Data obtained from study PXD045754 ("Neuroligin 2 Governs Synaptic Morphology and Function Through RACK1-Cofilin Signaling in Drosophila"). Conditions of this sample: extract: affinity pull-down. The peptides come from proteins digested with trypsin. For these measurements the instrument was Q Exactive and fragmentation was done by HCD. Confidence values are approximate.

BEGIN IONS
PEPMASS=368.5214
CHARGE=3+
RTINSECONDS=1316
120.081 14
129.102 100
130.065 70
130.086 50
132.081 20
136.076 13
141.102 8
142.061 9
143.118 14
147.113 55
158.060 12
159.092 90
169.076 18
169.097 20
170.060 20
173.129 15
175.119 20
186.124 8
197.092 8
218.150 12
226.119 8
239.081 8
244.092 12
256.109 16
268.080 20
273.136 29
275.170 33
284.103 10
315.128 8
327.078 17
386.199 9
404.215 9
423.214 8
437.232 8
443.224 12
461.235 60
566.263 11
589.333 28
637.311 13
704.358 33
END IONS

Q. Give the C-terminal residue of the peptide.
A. Lysine [K].

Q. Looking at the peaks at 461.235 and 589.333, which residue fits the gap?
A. Between the peaks lies a gap of 128.098, matching lysine (K), for which the residue mass is 128.095.

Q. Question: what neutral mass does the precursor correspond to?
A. The value is 1102.542 Da, the product of (m/z − 1.00728) and 3.

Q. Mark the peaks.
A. 147.113 y1, 218.150 y2, 275.170 y3, 404.215 y4, 461.235 y5, 589.333 y6, 704.358 y7, 129.102 y1-H2O, 130.086 y1-NH3, 443.224 y5-H2O, 197.092 b2-NH3, 186.124 a2, 244.092 GEG internal, 315.128 GEGA internal, 159.092 immonium W

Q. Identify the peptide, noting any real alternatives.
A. VNWDKGEGAK
Assignment confidence: 99%

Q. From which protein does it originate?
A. Trehalose 6-phosphate phosphatase (Tppl, Q9VM18), residues 188 to 197.